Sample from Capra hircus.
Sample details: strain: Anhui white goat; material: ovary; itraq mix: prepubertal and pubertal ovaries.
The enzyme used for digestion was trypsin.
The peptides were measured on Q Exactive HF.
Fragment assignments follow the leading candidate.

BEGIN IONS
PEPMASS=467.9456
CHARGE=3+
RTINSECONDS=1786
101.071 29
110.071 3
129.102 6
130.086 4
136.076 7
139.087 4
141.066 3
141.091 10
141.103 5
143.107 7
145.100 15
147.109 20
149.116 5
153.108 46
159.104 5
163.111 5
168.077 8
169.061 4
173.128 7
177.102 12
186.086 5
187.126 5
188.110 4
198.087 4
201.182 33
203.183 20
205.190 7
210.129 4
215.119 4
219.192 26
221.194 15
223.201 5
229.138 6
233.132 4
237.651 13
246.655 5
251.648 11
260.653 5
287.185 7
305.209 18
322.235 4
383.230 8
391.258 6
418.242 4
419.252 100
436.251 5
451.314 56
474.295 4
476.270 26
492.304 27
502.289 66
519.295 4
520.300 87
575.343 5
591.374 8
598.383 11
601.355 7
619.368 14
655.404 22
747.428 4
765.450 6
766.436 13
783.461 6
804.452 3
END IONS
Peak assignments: Imm-Q (101.07), int(QG) (186.09), tag ion (305.21), a1 (391.26), b1 (419.25), y1 (451.31), a2 (492.30), b2-H2O (502.29), b2 (520.30), a3 (591.37), y2 (598.38), b3-H2O (601.36), b3 (619.37), y3 (655.40), b4 (747.43), y4-H2O (765.45), y4-NH3 (766.44), y4 (783.46), b5 (804.45)
Assignment: (itraq8)-NTVQGFK(itraq8) - 99%
Modifications: an iTRAQ 8-plex tag on the N-terminus and an iTRAQ 8-plex tag on K7; Elemental formula: C49[13C]14H104N16[15N]2O17; Monoisotopic mass: 1400.8237 Da; Precursor mass error: -6.2 ppm; Cleavages seen: 6 of 6; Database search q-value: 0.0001; Protein: Heat shock 70 kDa protein 4 (HSPA4, A0A452DZT8); Location: 62-68; Protein's organism: Capra hircus; Measured neutral mass: 1400.815 Da; Residues the ladder does not order: none